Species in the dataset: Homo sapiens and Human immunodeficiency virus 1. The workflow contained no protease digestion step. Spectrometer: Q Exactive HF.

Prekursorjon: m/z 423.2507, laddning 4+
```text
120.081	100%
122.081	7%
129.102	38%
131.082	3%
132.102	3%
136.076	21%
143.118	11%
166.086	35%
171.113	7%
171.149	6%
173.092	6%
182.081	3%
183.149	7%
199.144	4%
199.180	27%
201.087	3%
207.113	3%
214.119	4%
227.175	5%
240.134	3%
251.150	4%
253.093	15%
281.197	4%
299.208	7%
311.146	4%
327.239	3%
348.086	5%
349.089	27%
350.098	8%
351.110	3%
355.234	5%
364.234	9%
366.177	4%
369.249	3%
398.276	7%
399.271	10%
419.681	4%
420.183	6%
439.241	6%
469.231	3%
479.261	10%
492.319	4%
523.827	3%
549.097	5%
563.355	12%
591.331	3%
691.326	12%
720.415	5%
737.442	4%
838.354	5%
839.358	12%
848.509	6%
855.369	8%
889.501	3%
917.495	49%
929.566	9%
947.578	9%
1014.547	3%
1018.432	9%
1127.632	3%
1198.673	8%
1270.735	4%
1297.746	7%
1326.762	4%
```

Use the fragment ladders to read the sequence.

In neutral form, the 4+ precursor at m/z 423.2507 has a mass of 1688.974 Da.

y series, C-terminal residue first, counted from water plus a proton (19.018):
y1 166.086: +147.068 = F
y? 492.319: +326.233 = a stretch of undetermined residues
y? 563.355: +71.036 = A
How far from the last y ion to MH+? 1126.63 = a stretch of undetermined residues

b ladder (N-terminus first), start = proton (1.007):
b2 227.175: +226.168 = a mass that would fit L/I + L/I
b3 364.234: +137.059 = H
b4 479.261: +115.027 = D
b? 917.495: +438.234 = a stretch of undetermined residues
b? 1014.547: +97.052 = P
b? 1127.632: +113.085 = L/I
b? 1198.673: +71.041 = A
b? 1326.762: +128.089 = K
Last b ion to whole peptide (MH+, less water): 345.21 = a stretch of undetermined residues

b 1326.762 plus y 166.086 differs from the neutral mass plus two protons by 198.14 = a mass that would fit V + V

Putting the steps together: (226.168 Da)HD(438.234 Da)PLAK(198.14 Da)F. This is not a full sequence. Mass does not tell L from I, so L stands for either.

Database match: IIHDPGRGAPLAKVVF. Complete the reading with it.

II weighs 226.168, for the gap of 226.168.
PGRGA weighs 438.234, for the gap of 438.234.
VV weighs 198.137, for the gap of 198.14.
The whole peptide comes to 1688.973 Da, against 1688.974 measured.

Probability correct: 99%
Ion assignments: y1 166.086; y4 492.319; y5 563.355; b2 227.175; b3 364.234; b4 479.261; b4^2 240.134; b9 917.495; b10 1014.547; b11 1127.632; b12 1198.673; b13 1326.762; a2 199.180; a9 889.501; VV-CO internal 171.149; VV internal 199.144; IH internal 251.150; HD internal 253.093; AKV internal 299.208; KVV internal 327.239; IHD internal 366.177; AKVV internal 398.276; PGRGA internal 439.241; Imm-F 120.081